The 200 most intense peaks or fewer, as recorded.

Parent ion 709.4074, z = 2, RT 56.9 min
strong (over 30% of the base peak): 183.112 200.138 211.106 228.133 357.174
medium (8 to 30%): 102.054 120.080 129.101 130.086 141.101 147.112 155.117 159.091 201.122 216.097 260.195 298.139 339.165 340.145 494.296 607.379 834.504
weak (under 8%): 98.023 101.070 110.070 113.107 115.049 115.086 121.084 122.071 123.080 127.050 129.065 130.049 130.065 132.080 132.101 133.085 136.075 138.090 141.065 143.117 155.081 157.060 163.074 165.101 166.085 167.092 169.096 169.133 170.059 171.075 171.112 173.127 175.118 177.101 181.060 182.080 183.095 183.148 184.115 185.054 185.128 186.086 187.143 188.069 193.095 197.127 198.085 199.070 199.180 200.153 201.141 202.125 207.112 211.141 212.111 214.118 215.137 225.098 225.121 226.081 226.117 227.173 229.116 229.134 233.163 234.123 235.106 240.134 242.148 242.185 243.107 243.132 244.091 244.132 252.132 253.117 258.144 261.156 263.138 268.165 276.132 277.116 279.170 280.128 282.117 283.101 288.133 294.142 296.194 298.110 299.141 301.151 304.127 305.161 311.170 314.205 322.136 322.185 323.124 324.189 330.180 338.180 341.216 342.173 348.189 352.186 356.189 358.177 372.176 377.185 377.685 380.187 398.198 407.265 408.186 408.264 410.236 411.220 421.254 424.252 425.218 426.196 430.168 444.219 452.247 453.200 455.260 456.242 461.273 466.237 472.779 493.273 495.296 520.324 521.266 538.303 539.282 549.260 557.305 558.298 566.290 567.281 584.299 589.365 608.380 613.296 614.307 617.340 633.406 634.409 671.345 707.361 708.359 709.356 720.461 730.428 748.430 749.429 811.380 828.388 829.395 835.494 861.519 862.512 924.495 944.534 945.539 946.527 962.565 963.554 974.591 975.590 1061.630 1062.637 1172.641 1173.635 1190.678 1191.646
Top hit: NLEVQNILSFLK [99%]
Mods: none
Calculated mass: 1416.7977 Da
Precursor error: +1.8 ppm
Share of listed intensity explained: 62%
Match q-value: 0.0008
Observed mass: 1416.800 Da
Residues whose order the peaks leave open: N1-L2
Peak labels:
* 200.14 = a2
* 228.13 = b2
* 211.11 = b2-NH3
* 183.11 = int LS-H2O
* 357.17 = b3
* 120.08 = Imm-F
* 494.30 = y4
* 147.11 = y1
* 102.05 = Imm-E
* 129.10 = y1-H2O
* 339.17 = b3-H2O
* 130.09 = y1-NH3
* 607.38 = y5
* 201.12 = int LS
* 260.20 = y2
* 834.50 = y7
* 340.15 = b3-NH3
* 407.27 = y3
* 1062.64 = y9 isotope
* 1061.63 = y9
* 243.11 = int QN
* 945.54 = y8-NH3
* 101.07 = Imm-Q
* 1190.68 = y10
* 243.13 = int LE
* 358.18 = b3 isotope
* 962.57 = y8
* 201.14 = a2 isotope
* 235.11 = int SF
* 215.14 = int LE-CO
* 330.18 = int LSF-H2O
* 229.13 = b2 isotope
* 495.30 = y4 isotope
* 199.18 = int IL-CO
* 720.46 = y6
* 356.19 = int QNI
* 212.11 = b2-NH3 isotope
* 242.19 = y2-H2O
* 348.19 = int LSF
* 566.29 = b5-H2O
* 227.17 = int IL
* 207.11 = int SF-CO
* 608.38 = y5 isotope
* 341.22 = int NIL
* 342.17 = int VQN
* 233.16 = int FL-CO
* 229.12 = int EV
* 472.78 = y8-H2O++
* 225.12 = int LE-H2O
* 456.24 = b4
* 584.30 = b5
* 261.16 = int FL
* 296.19 = int ILS-H2O
* 1173.64 = y10-NH3
* 184.12 = int LS-H2O isotope
* 121.08 = Imm-F isotope
* 202.13 = int LS isotope
* 173.13 = int LS-CO
* 589.37 = y5-H2O
* 314.21 = int ILS
* 455.26 = int VQNI
* 461.27 = int ILSF

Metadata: The proteins underwent trypsin digestion. Peptides were fragmented with HCD.